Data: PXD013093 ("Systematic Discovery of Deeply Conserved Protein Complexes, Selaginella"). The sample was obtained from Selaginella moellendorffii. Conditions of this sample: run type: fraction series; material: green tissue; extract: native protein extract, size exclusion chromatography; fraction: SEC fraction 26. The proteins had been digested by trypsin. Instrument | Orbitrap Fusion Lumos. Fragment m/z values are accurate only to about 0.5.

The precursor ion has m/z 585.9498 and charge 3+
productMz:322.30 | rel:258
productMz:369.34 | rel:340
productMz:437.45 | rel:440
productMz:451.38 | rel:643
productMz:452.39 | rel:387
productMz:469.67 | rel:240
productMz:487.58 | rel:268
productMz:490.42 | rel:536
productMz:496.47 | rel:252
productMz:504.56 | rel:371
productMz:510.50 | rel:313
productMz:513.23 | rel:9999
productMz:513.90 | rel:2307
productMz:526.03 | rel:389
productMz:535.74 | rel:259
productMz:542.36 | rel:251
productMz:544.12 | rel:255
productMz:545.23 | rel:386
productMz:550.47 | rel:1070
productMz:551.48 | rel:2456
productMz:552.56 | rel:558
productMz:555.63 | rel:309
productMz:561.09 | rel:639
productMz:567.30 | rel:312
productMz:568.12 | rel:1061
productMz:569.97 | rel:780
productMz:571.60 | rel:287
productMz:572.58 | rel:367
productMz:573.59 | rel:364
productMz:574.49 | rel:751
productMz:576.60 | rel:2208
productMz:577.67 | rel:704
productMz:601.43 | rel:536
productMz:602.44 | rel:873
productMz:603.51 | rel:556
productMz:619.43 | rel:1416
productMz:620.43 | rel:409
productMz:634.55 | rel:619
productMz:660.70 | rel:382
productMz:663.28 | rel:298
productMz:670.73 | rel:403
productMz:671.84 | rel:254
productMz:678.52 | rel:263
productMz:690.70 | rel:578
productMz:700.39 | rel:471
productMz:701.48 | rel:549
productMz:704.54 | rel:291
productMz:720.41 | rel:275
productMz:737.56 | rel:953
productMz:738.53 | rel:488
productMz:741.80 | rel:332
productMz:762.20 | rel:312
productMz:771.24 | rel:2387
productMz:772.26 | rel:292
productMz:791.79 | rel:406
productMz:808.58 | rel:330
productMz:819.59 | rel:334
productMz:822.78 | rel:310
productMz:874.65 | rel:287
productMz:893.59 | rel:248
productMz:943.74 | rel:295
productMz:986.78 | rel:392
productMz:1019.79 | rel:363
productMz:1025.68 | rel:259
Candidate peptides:
1) AKDVFEEEAWNYVR, 0.99
PTMs: none | Elemental formula: C80H114N20O25 | Calculated monoisotopic mass: 1754.8264 Da | Share of listed intensity explained: 12% | Observed mass: 1754.828 Da | Stretches of unproven order: A1-E7, Y12-R14
Marked peaks: 437.45: y3; 551.48: y4; 737.56: y5; 808.58: y6; 819.59: b7; 552.56: y4 M+1; 738.53: y5 M+1